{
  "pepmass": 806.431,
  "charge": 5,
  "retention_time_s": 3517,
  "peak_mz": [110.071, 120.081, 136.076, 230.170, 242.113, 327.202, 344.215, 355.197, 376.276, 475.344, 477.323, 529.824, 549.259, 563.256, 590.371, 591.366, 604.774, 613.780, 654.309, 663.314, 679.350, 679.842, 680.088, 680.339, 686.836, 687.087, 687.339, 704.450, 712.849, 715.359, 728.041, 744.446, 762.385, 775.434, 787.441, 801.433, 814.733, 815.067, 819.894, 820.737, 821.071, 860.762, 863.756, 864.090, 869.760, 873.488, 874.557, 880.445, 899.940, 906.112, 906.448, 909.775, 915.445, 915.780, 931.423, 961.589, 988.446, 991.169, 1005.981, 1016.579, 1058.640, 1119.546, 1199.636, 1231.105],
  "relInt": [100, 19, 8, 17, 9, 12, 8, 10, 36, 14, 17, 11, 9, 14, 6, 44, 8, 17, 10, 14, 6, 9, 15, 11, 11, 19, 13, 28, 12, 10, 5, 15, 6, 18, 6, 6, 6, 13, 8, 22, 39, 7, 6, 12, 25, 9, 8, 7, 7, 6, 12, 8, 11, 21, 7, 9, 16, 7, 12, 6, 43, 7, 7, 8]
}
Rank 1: [+229.1629]-C[+57.0215]QGGNNAGHTVVVDGK[+229.1629]EYDFHLLPSGIINTK[+229.1629] (prob. 99%)
PTMs: a TMT 6/10/11-plex tag on the N-terminus, carbamidomethylation on C1, a TMT 6/10/11-plex tag on K16 and a TMT 6/10/11-plex tag on K31 | Molecular formula: C169[13C]12H286N45[15N]3O53S | Intensity explained: 66% | Backbone bonds with an ion: 19 of 30 | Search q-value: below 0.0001 | Protein: Adenylosuccinate synthetase isozyme 1 (Adss1, P28650) | Organism: Mus musculus | Stretches of unproven order: C1-A7, G15-E17, Y18-D19, G26-I27
Ions assigned:
Imm-H 110.071
Imm-F 120.081
Imm-Y 136.076
intact tag 230.170
internal-PSG 242.113
y4-NH3++ 344.215
internal-LPSG 355.197
y1 376.276
y2 477.323
y8++ 529.824
b9++ 563.256
y3 591.366
b10-H2O++ 604.774
b10++ 613.780
b11-H2O++ 654.309
b11++ 663.314
y4 704.450
b12++ 712.849
b17+++ 728.041
b13++ 762.385
b14++ 819.894
b19+++ 820.737
b19+++ isotope 821.071
b20+++ 869.760
y6 874.557
b21+++ 915.445
b21+++ isotope 915.780
b7 931.423
y7 961.589
b8 988.446
y8 1058.640

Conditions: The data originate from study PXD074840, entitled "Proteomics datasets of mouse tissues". Sample origin: Mus musculus. The sample: strain: C57BL/6N; sex: male and female mixed in TMT set. Cleavage enzyme: trypsin. The peptide ions were fragmented by HCD; the mass spectrometer was Orbitrap Exploris 240.